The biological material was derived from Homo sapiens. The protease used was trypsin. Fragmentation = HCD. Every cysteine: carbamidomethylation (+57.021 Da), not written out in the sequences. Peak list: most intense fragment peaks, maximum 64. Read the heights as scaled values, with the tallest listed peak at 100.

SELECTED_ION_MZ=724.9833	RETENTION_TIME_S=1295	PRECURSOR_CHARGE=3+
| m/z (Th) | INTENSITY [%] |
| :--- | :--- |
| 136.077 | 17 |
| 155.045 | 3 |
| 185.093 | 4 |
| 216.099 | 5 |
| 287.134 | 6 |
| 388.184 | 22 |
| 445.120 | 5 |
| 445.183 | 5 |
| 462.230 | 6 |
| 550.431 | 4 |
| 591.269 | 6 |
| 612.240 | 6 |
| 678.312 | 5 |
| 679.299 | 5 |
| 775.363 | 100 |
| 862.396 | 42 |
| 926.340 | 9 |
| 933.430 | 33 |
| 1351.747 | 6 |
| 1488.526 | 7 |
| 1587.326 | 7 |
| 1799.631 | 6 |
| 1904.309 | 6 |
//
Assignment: STYNDTEDVSQASPSESEAR (90%)
Mods: none; Elemental formula: C86H133N25O41; Precursor error: +8.7 ppm; Intensity explained: 81%
Matched peaks: y7 (775.363), y8 (862.396), y9 (933.430), y7 2+ (388.184), immonium Y (136.077), b8 (926.340), y5-H2O 2+ (287.134), y5 (591.269), y4 (462.230), y6 (678.312), int(SQ) (216.099), int(SP) (185.093)